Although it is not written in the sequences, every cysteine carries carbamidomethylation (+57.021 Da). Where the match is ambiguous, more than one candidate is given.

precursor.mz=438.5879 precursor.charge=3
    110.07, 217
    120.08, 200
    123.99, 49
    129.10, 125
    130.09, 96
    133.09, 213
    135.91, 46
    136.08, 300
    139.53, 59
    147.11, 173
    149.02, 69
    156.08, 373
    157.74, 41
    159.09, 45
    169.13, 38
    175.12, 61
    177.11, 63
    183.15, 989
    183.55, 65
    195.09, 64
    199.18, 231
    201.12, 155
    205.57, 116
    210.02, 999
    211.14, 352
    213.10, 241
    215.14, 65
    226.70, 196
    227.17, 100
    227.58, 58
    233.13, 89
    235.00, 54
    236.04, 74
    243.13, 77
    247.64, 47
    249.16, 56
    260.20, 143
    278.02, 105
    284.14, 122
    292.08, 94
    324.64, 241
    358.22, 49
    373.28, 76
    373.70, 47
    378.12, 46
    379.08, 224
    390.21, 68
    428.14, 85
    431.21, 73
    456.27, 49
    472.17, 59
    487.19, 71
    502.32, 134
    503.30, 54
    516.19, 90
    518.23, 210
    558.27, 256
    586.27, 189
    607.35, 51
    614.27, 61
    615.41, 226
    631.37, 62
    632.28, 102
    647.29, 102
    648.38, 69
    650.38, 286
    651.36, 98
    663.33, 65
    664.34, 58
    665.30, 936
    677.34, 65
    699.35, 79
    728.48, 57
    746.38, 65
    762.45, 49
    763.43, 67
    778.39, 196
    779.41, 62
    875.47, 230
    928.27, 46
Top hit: TTHM[Oxidation]VLLEIIK
How sure: very likely
Formula: C59H104N14O17S
Mass error: -0.4 ppm
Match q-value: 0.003
Protein: Peroxisomal membrane protein PMP34 (SLC25A17, O43808)
Organism: Homo sapiens
Order not shown by the fragments: T1-M4
Labelled peaks: {"147.11": "y1", "260.20": "y2", "373.28": "y3", "502.32": "y4", "615.41": "y5", "728.48": "y6", "487.19": "b4", "586.27": "b5", "699.35": "b6", "129.10": "y1-H2O", "130.09": "y1-NH3", "558.27": "a5", "110.07": "imm(H)"}

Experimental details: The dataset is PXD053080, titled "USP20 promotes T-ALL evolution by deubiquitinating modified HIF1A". Organism: Homo sapiens. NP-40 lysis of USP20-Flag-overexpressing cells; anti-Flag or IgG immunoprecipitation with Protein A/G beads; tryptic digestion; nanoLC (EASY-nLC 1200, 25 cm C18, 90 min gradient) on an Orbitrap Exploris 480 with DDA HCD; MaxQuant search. Experimental condition: material: cell lysate immunoprecipitate; genotype: USP20-Flag overexpression; treatment: anti-Flag (USP20-Flag) pull-down. The digestion used trypsin. The spectra were recorded on Orbitrap Exploris 480. Fragments with a clear isotope pattern were recalculated as singly charged ions.